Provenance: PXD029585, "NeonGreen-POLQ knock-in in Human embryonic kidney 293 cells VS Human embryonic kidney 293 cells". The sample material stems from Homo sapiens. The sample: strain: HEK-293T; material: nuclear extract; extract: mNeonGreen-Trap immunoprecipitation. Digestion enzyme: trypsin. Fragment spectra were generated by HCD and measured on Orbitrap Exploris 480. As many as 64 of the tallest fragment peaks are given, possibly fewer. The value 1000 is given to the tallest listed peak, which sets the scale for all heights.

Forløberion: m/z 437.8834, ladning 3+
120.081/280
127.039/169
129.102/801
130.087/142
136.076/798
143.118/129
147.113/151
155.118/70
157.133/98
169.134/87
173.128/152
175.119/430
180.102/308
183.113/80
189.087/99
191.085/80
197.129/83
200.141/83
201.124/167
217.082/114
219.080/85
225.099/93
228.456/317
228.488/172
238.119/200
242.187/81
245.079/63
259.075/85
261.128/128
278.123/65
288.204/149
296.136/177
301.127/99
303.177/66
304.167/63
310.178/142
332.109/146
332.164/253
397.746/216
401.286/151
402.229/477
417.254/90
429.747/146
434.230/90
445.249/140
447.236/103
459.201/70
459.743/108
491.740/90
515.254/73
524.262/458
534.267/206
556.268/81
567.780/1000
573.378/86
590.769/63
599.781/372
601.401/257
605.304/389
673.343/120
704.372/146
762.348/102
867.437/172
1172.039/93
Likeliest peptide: LSEDLM(ox)EFRR [very strong, 99%]
Modified residues: oxidation on M6
Chemical formula: C55H90N16O19S
Theoretical neutral mass: 1310.6289 Da
Precursor error: -0.4 ppm
Explained intensity: 34%
Bonds covered: 6 of 9
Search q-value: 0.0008
Source protein: E3 ubiquitin-protein ligase TRAF7 (TRAF7, Q6Q0C0)
Measured neutral mass: 1310.628 Da
Marked peaks: imm F 120.081 | a2 173.128 | y1 175.119 | b2-18 183.113 | b2 201.124 | y4(2+) 304.167 | y6-64(2+) 402.229 | y6(2+) 434.230 | y7-64(2+) 459.743 | y7(2+) 491.740 | y8-64(2+) 524.262 | y8(2+) 556.268 | y9-64(2+) 567.780 | y9-18(2+) 590.769 | y9(2+) 599.781 | y6 867.437
Looks chimeric with: LM(ox)ALYVASHYK, charge 3, m/z 437.90; its peaks: y1 147.113 | b2 261.128 | y2 310.178 | b3 332.164 | b4 445.249 | y3 447.236 | y4 534.267 | y5 605.304 | y6 704.372